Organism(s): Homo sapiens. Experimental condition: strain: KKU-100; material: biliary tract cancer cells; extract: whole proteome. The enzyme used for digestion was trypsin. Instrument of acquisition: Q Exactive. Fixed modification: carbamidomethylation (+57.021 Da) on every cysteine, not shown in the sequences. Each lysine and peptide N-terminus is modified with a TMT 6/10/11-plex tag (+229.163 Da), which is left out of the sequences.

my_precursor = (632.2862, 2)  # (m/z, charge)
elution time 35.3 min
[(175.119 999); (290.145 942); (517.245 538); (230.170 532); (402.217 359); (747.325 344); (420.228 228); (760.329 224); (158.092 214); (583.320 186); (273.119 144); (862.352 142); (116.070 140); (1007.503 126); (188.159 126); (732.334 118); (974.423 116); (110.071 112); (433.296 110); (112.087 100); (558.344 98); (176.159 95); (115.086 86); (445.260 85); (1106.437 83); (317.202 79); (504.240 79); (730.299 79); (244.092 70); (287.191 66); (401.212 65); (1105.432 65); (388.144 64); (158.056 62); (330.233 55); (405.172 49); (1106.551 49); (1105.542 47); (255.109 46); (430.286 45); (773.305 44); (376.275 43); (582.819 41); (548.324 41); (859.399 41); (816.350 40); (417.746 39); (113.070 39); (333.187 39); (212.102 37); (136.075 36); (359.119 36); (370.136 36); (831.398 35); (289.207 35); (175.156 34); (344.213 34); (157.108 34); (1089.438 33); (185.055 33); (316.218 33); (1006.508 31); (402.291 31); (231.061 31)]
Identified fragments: 175.119 [y1+ +R], 290.145 [y2+ +D], 405.172 [y3+ +D], 504.240 [y4+ +V], 747.325 [y6+ +NE], 862.352 [y7+ +N[Deamidated]], 287.191 [b1+ +G], 402.217 [b2+ +D], 517.245 [b3+ +N[Deamidated]], 760.329 [b5+ +NE], 859.399 [b6+ +V], 974.423 [b7+ +D], 157.108 [y1-H2O+], 158.092 [y1-NH3+], 273.119 [y2-NH3+], 388.144 [y3-NH3+], 730.299 [y6-NH3+], 732.334 [a5+], 831.398 [a6+], 231.061 [internal DN[Deamidated]], 244.092 [internal NE], 359.119 [internal N[Deamidated]NE], 112.087 [imm. R-NH3], 230.170 [tag ion]
Potential peptides:
- GDN[Deamidated]NEVDDR - 99%
Chemical formula: C46[13C]4H79N14[15N]O23; Error: +0.1 ppm; Explained intensity: 67%; Bond coverage: 7 of 8; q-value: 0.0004; Source protein: Signal peptidase complex catalytic subunit SEC11C (SEC11C, Q9BY50); Location: 127-135; Organism: Homo sapiens; Order taken from the database: N4-E5